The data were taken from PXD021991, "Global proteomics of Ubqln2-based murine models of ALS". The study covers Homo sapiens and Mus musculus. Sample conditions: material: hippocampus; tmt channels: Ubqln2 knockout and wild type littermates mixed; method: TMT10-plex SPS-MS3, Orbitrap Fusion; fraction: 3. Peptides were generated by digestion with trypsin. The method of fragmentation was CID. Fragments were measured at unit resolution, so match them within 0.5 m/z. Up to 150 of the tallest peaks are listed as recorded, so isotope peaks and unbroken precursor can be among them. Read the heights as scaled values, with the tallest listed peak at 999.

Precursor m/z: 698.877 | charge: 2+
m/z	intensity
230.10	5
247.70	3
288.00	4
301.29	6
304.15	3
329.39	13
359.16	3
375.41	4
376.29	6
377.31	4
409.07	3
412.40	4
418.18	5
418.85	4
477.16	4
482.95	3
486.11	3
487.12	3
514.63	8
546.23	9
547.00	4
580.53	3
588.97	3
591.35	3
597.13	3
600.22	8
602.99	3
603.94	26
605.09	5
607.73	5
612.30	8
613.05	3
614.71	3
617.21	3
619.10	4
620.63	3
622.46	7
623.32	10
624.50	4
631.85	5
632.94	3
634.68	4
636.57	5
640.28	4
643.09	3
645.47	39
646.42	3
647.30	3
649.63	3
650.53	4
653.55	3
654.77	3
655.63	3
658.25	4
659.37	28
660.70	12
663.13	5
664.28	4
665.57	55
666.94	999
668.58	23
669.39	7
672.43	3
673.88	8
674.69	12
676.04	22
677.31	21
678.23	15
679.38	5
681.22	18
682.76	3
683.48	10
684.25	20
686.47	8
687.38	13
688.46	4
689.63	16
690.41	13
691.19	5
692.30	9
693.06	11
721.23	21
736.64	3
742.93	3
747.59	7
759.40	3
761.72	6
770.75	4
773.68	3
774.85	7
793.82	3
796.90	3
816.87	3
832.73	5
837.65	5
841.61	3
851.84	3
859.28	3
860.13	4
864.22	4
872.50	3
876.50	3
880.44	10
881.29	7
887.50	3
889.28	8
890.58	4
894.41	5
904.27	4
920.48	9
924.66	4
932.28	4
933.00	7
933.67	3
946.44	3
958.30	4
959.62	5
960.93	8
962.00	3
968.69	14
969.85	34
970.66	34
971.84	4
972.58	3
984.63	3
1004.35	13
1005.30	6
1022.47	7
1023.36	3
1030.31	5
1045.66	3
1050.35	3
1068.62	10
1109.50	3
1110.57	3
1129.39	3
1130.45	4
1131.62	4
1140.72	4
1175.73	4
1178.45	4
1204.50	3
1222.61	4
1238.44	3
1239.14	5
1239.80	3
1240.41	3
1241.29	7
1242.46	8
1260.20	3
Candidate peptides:
1. [TMT6plex]-VM[Oxidation]AEAFQSLR (prob. 0.60)
Precursor neutral mass: 1395.739 Da
Fragment annotation: b4 (676.04), y6 (721.23)